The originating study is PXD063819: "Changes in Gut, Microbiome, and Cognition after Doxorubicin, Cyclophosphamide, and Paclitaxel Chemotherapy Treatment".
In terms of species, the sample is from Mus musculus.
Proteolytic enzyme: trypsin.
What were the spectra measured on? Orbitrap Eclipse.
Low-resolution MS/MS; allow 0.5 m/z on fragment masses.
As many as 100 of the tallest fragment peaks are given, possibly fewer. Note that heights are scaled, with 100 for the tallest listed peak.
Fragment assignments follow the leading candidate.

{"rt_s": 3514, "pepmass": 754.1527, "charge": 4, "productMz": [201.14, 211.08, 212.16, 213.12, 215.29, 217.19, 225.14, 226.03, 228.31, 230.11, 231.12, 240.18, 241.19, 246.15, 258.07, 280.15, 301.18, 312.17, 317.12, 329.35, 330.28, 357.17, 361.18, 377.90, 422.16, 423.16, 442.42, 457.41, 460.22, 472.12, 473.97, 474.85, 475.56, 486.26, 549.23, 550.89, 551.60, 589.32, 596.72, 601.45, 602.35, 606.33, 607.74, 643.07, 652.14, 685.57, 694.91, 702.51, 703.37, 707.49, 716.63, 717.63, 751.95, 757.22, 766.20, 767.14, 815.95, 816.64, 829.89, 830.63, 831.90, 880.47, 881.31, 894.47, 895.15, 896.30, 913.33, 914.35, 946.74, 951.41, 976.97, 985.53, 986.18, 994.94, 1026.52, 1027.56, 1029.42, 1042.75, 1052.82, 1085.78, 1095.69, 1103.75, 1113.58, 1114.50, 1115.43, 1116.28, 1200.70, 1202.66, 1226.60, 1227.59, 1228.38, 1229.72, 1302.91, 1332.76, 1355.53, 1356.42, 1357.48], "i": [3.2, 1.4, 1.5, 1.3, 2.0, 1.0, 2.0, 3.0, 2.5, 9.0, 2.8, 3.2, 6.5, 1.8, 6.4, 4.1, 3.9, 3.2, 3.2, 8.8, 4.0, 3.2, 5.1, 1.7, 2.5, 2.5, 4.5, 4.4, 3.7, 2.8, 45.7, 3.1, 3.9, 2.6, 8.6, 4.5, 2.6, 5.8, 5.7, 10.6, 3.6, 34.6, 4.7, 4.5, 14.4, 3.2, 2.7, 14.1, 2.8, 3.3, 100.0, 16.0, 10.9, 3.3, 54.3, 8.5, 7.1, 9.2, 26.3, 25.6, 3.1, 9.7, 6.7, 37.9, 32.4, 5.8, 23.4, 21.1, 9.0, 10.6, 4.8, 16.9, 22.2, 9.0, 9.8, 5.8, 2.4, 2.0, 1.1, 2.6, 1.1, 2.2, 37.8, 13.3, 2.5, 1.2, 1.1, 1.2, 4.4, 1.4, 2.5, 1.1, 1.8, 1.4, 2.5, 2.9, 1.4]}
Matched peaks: 361.18 = y3 | 549.23 = y5 | 606.33 = y6 | 913.33 = y8 | 1026.52 = y9 | 1113.58 = y10 | 1226.60 = y11 | 1355.53 = y12 | 986.18 = y18 2+ | 329.35 = b1 | 442.42 = b2 | 946.74 = b4 | 473.97 = b4 2+ | 601.45 = b7 2+ | 1302.91 = b8 | 652.14 = b8 2+ | 716.63 = b9 2+ | 766.20 = b10 2+ | 829.89 = b11 2+ | 894.47 = b12 2+ | 951.41 = b13 2+ | 994.94 = b14 2+ | 1027.56 = y9 isotope | 1114.50 = y10 isotope | 1227.59 = y11 isotope
Rank 1: [+229.1629]-VLFK[+229.1629]PGTTEVQELSLC[+57.0215]FGGMADR
Confidence: 0.99
PTMs: a TMT 6/10/11-plex tag on the N-terminus, a TMT 6/10/11-plex tag on K4 and carbamidomethylation on C16 | Elemental formula: C128[13C]8H219N31[15N]2O39S2 | Calculated mass: 3012.5818 Da | Share of listed intensity explained: 58% | Bonds covered: 16 of 22 | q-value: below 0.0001 | Source protein: Xanthine dehydrogenase/oxidase (Xdh, Q00519) | Observed mass: 3012.582 Da | Order not shown by the fragments: F3-K4, G6-T7, C16-F17, G19-M20, A21-R23